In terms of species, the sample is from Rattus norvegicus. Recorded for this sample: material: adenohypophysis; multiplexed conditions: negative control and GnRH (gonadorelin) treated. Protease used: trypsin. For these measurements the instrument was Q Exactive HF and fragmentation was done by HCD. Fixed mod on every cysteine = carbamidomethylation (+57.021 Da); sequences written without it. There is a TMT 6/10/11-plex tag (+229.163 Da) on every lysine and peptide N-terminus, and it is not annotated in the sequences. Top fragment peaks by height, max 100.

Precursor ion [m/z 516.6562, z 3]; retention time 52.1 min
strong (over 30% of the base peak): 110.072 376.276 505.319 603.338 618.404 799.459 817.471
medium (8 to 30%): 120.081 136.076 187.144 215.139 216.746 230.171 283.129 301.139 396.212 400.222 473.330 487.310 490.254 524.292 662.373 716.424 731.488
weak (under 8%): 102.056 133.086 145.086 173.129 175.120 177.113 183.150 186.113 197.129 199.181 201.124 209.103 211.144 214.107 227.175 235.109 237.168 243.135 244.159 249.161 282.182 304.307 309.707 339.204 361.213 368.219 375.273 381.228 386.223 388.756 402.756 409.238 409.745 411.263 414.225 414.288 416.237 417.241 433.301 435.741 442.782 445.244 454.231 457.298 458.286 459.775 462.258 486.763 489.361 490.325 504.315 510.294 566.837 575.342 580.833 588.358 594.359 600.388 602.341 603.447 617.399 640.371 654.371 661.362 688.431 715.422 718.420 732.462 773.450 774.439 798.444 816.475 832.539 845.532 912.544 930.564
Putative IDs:
1. MELITILEK - 99%
PTMs: only the fixed ones | Calculated mass: 1546.9410 Da | Precursor error: +3.7 ppm | Explained intensity: 57% | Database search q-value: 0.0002 | Source protein: Importin subunit beta-1 (Kpnb1, P52296) | Protein positions: 1-9 | Organism: Rattus norvegicus | Residues the ladder does not order: none
Peak assignments: 376.28 is y1; 505.32 is y2; 618.40 is y3; 309.71 is y3²⁺; 731.49 is y4; 832.54 is y5; 361.21 is b1; 490.25 is b2; 603.34 is b3; 716.42 is b4; 817.47 is b5; 930.56 is b6; 487.31 is y2-H2O; 244.16 is y2-H2O²⁺; 600.39 is y3-H2O; 799.46 is b5-H2O; 912.54 is b6-H2O; 462.26 is a2; 575.34 is a3; 688.43 is a4; 187.14 is IT-CO internal; 197.13 is IT-H2O internal; 199.18 is LI-CO internal; 215.14 is IT internal; 227.18 is LI internal; 243.14 is EL internal; 102.06 is Imm-E; 230.17 is whole tag